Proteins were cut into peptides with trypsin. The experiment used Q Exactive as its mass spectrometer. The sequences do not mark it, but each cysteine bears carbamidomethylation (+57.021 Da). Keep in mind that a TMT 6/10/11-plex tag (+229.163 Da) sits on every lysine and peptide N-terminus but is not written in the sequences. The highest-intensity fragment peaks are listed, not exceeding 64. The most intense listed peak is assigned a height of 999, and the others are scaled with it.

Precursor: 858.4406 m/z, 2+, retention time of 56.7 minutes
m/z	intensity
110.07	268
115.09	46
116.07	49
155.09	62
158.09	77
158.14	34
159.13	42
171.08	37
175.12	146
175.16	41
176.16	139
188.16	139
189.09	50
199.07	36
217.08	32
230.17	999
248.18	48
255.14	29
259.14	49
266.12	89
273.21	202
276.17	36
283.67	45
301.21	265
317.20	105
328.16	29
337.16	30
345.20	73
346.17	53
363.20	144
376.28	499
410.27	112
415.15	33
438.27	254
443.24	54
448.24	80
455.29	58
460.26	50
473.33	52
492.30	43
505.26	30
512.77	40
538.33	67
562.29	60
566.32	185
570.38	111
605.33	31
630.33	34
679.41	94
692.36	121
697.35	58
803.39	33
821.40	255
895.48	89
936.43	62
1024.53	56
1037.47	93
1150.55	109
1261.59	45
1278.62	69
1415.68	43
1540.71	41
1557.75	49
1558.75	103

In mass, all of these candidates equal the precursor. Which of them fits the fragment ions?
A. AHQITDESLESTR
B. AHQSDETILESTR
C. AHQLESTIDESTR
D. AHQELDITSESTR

Best fit: A

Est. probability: 99%
Peaks accounted for:
imm. H	110.07
y1-NH3	158.09
int. ST-H2O	171.08
y1	175.12
int. ST	189.09
int. TD-H2O	199.07
int. TD	217.08
tag ion	230.17
y2-NH3	259.14
int. HQ	266.12
a1	273.21
y2	276.17
b1	301.21
y3-NH3	346.17
y3	363.20
a2	410.27
b2	438.27
b6²⁺	448.24
b7²⁺	512.77
a3	538.33
b3	566.32
y5	605.33
b4	679.41
y6	692.36
y7-H2O	803.39
y7	821.40
b6	895.48
y8	936.43
b7	1024.53
y9	1037.47
y10	1150.55
y11-NH3	1261.59
y11	1278.62
y12	1415.68